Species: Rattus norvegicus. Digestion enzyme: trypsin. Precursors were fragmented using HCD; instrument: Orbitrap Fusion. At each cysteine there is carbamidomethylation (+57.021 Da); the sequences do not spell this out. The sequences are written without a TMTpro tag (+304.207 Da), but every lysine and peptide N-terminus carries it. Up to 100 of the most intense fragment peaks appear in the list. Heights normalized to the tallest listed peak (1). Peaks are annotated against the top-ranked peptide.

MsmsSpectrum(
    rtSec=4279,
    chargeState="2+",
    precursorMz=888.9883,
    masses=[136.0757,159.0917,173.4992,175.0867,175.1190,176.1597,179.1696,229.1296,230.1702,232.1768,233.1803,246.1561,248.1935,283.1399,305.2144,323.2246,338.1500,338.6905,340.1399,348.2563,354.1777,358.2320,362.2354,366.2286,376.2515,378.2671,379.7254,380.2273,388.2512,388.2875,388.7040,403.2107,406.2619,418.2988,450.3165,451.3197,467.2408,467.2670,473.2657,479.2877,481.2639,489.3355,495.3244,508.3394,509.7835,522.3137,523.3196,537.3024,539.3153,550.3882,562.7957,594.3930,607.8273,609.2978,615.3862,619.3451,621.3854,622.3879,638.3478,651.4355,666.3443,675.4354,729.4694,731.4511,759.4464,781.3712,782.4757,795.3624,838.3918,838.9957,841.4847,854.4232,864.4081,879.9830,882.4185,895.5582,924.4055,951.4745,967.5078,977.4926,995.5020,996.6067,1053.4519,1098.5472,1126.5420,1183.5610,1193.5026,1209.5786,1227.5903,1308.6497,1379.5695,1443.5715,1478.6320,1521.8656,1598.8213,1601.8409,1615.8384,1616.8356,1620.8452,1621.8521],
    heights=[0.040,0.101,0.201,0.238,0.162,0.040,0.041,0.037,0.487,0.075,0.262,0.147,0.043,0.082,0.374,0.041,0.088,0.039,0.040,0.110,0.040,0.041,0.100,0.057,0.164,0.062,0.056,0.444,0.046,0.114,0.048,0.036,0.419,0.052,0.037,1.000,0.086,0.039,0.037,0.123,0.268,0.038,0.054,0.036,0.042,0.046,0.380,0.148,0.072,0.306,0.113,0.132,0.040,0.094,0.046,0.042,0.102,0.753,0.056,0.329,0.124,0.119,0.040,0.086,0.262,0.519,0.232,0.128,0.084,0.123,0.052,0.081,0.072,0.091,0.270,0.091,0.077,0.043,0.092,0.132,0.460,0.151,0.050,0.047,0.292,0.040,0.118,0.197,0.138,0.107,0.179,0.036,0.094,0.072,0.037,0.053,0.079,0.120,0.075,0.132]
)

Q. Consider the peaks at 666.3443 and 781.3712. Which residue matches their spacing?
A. The distance between the peaks is 115.0269, which fits the residue mass of aspartate (D), 115.0269.

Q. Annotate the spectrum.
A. 451.3197 [y1]; 550.3882 [y2]; 651.4355 [y3]; 782.4757 [y4]; 895.5582 [y5]; 996.6067 [y6]; 406.2619 [b1]; 537.3024 [b2]; 666.3443 [b3]; 781.3712 [b4]; 882.4185 [b5]; 995.5020 [b6]; 1126.5420 [b7]; 1227.5903 [b8]; 864.4081 [b5-H2O]; 977.4926 [b6-H2O]; 1209.5786 [b8-H2O]; 1308.6497 [b9-H2O]; 378.2671 [a1]; 638.3478 [a3]; 854.4232 [a5]; 967.5078 [a6]; 1098.5472 [a7]; 879.9830 [precursor-H2O++]; 305.2144 [cleaved tag]

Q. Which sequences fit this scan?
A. TMEDTLMTVK
ID confidence: confident, 99%

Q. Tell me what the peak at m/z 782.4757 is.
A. Ion y4 is the peak at m/z 782.4757: the last 4 residues (MTVK), charge 1+.

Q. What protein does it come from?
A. Arfaptin-2 (Arfip2, Q6AY65), residues 217 to 226.